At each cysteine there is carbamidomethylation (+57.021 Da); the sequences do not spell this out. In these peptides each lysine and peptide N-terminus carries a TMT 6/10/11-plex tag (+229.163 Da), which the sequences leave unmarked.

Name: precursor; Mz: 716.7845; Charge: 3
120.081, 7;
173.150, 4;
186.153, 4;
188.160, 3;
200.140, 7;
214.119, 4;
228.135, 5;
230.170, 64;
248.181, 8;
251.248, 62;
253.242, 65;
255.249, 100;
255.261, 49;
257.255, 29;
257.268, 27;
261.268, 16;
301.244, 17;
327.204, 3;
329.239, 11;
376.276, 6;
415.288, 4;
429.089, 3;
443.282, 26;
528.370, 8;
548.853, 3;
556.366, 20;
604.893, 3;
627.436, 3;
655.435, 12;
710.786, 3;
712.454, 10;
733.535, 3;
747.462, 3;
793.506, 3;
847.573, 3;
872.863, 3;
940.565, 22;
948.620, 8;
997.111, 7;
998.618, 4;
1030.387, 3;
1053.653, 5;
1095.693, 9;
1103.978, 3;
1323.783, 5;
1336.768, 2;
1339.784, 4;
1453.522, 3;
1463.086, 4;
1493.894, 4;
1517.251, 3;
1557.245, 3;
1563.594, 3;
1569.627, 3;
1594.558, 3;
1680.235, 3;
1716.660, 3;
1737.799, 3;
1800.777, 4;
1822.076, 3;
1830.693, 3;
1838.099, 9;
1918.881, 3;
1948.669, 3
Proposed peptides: {"VNLVGIDIFTNKK": "99%"}
PTMs: only the fixed ones
Elemental formula: C91[13C]12H173N20[15N]3O25
Calculated mass: 2147.3287 Da
Bond coverage: 11 of 12
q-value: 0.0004
Protein: Eukaryotic translation initiation factor 5A (A0A3Q2D3X4)
Residues: 57-69
Organism: Cyprinodon variegatus
Stretches of unproven order: I6-D7
Fragment annotation: F immonium at 120.081 | tag ion at 230.170 | a1 at 301.244 | int. NLV at 327.204 | b1 at 329.239 | y1 at 376.276 | a2 at 415.288 | b2 at 443.282 | a3 at 528.370 | b3 at 556.366 | y6^2 at 604.893 | a4 at 627.436 | b4 at 655.435 | precursor-H2O^3 at 710.786 | b5 at 712.454 | y2 at 733.535 | y9^2 at 747.462 | y3 at 847.573 | b7 at 940.565 | y4 at 948.620 | b8 at 1053.653 | y5 at 1095.693 | y9 at 1493.894

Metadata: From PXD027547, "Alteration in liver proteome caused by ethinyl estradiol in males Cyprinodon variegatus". The sample analysed here came from Cyprinodon variegatus. Conditions of this sample: run type: fraction series; material: liver; sex: male; TMT mix: 5 ethinyl estradiol 100 ng/L pools and 5 solvent control (DMSO) pools; time: 7 days exposure. Proteolytic enzyme: trypsin. Which instrument? LTQ Orbitrap Elite.